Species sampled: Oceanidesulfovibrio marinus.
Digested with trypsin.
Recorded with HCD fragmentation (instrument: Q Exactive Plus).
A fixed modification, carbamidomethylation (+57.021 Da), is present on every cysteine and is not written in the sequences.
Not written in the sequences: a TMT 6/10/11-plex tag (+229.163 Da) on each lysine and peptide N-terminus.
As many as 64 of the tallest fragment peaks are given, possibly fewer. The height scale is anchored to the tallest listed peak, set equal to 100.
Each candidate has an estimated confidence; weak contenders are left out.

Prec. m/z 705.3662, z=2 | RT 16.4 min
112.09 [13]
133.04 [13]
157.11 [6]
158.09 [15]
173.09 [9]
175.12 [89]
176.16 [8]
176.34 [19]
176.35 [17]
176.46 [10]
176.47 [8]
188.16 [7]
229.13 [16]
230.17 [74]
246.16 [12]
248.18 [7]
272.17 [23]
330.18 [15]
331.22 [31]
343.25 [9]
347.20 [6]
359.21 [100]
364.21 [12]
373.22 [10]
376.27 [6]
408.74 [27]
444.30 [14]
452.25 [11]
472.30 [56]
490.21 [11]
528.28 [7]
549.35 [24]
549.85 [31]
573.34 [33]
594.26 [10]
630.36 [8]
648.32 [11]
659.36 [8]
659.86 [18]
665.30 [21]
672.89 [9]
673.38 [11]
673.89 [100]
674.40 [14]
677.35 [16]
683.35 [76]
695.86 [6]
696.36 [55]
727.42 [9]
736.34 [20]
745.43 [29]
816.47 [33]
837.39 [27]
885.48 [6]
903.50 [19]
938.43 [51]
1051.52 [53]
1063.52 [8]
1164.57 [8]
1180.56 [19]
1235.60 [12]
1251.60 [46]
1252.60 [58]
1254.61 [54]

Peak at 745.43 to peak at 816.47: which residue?
For a gap of 71.04, the match is alanine (A), with residue mass 71.04.

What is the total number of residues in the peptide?
Its length is 11 residues.

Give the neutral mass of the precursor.
1408.718 Da, found by subtracting 1.00728 from the m/z and multiplying the difference by 2.

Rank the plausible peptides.
ELTTAASCTAR
Confidence: near certain

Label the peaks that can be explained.
y1 175.12 | y2 246.16 | y3 347.20 | y5 594.26 | y6 665.30 | y7 736.34 | y8 837.39 | y9 938.43 | y10 1051.52 | b1 359.21 | b2 472.30 | b3 573.34 | b5 745.43 | b6 816.47 | b7 903.50 | b8 1063.52 | b9 1164.57 | y1-18 157.11 | y1-17 158.09 | y2-17 229.13 | y3-17 330.18 | y4-17 490.21 | b5-18 727.42 | b7-18 885.48 | a1 331.22 | a2 444.30 | parent-18(2+) 696.36 | int(TA) 173.09 | Imm-R-17 112.09 | Imm-C(cam) 133.04 | intact tag 230.17

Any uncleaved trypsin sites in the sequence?
The peptide contains none.

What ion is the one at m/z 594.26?
The signal at m/z 594.26 corresponds to y5, namely the last 5 residues (SCTAR), charge 1+.

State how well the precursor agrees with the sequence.
Computed m/z 705.3664, giving -0.3 ppm error.